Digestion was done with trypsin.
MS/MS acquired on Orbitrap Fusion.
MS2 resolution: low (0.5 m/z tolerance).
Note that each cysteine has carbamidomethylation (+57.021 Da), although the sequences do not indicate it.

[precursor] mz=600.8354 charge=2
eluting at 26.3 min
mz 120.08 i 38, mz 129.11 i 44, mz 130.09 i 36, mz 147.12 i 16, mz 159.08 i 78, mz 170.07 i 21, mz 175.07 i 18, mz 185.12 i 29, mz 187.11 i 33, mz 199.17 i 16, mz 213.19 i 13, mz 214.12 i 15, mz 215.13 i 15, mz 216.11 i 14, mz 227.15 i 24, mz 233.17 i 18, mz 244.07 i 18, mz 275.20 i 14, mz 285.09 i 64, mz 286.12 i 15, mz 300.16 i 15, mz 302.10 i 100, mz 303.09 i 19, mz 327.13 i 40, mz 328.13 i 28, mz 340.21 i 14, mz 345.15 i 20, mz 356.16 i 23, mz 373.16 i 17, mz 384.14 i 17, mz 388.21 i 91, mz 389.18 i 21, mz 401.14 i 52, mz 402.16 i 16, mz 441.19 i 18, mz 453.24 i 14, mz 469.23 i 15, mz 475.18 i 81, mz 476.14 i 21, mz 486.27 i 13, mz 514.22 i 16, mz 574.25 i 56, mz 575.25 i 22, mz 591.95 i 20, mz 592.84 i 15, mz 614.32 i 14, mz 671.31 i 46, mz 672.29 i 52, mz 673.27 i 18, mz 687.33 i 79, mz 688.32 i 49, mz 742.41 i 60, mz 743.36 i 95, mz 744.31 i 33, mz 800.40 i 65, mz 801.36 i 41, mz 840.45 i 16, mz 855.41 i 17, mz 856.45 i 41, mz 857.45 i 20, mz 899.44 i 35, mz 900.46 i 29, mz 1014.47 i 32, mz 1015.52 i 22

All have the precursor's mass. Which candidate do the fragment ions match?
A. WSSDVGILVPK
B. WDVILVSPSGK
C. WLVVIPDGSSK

Best fit: B
Totals of matched b and y ions: 7 for A, 11 for B and 4 for C.

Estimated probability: 99%
Marked peaks:
y1-H2O: 129.11
y1: 147.12
b2: 302.10
a3: 373.16
y4: 388.21
y4 isotope: 389.18
b3: 401.14
b3 isotope: 402.16
y5: 475.18
y5 isotope: 476.14
a4: 486.27
b4: 514.22
y6: 574.25
y6 isotope: 575.25
prec-H2O++: 591.95
y7: 687.33
y8: 800.40
y8 isotope: 801.36
y9: 899.44
y10: 1014.47
y10 isotope: 1015.52